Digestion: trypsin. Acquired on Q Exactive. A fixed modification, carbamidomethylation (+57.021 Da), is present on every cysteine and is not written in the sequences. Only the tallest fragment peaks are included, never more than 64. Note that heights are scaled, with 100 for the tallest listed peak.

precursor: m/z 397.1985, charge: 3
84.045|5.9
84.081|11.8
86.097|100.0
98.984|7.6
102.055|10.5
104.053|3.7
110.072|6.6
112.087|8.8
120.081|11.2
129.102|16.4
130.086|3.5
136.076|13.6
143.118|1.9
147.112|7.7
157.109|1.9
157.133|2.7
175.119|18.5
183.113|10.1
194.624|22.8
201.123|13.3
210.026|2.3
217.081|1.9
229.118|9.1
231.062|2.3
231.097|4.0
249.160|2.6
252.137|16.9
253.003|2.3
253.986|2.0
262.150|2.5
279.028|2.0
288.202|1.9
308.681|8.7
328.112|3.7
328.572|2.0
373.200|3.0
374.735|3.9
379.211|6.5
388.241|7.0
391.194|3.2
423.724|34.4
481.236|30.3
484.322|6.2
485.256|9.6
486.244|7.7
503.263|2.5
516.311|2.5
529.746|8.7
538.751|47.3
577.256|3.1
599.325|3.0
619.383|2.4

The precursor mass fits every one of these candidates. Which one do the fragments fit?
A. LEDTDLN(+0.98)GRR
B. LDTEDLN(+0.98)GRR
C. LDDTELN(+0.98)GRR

LDDTELN(+0.98)GRR, option C. b and y ions matched to peaks: 7 for A, 9 for B and 11 for C.

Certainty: 0.99
Ion assignments: 84.05 [immonium E-H2O], 86.10 [immonium L/I], 102.06 [immonium E], 112.09 [immonium R-NH3], 157.11 [y1-H2O], 175.12 [y1], 194.62 [y3 2+], 201.12 [a2], 217.08 [int(DT)], 229.12 [b2], 231.06 [int(DD)], 231.10 [int(TE)], 252.14 [y4 2+], 308.68 [y5 2+], 373.20 [y6 2+], 388.24 [y3], 391.19 [precursor-H2O 3+], 423.72 [y7 2+], 481.24 [y8 2+], 485.26 [y4-H2O], 486.24 [y4-NH3], 503.26 [y4], 529.75 [y9-H2O 2+], 538.75 [y9 2+], 599.33 [y5-NH3]